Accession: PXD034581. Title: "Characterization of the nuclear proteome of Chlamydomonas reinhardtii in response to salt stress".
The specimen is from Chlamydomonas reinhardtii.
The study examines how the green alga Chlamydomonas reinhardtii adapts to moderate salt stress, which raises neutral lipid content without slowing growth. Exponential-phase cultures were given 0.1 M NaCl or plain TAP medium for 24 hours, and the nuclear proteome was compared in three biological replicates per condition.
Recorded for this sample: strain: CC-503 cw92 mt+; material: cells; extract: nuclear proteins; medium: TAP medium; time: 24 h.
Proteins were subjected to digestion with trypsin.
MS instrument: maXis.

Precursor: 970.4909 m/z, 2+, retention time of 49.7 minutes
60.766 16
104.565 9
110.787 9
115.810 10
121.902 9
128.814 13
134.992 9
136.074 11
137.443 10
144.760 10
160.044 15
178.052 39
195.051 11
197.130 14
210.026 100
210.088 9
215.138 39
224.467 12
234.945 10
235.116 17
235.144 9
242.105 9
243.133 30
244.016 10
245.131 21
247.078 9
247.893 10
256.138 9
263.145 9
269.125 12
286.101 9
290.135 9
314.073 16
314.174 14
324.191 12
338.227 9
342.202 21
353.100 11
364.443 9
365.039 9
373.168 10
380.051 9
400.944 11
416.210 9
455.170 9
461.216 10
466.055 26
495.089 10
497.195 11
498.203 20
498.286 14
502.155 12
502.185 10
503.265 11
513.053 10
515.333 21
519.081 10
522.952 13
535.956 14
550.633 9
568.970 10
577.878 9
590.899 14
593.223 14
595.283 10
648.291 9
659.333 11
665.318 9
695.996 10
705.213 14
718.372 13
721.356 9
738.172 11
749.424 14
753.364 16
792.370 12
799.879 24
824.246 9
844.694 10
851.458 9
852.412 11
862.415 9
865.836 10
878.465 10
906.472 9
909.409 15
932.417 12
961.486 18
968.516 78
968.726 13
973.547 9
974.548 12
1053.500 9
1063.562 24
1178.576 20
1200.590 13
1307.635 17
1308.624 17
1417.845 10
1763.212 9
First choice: ELVYKEDGQEYAQVIR, 0.99
Molecular formula: C86H134N22O29
Precursor error: -0.8 ppm
Matched intensity: 19%
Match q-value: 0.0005
Taxon: Chlamydomonas reinhardtii
Residues whose order the peaks leave open: E1-L2, G8-Q9, Y11-A12, Q13-R16
Matched peaks: 515.333 y4, 749.424 y6 +YA, 878.465 y7 +E, 1063.562 y9 +GQ, 1178.576 y10 +D, 1307.635 y11 +E, 718.372 y12^2+ +K, 799.879 y13^2+ +Y, 243.133 b2 +EL, 342.202 b3 +V, 324.191 b3-18, 215.138 a2, 961.486 precursor-18^2+, 136.074 imm. Y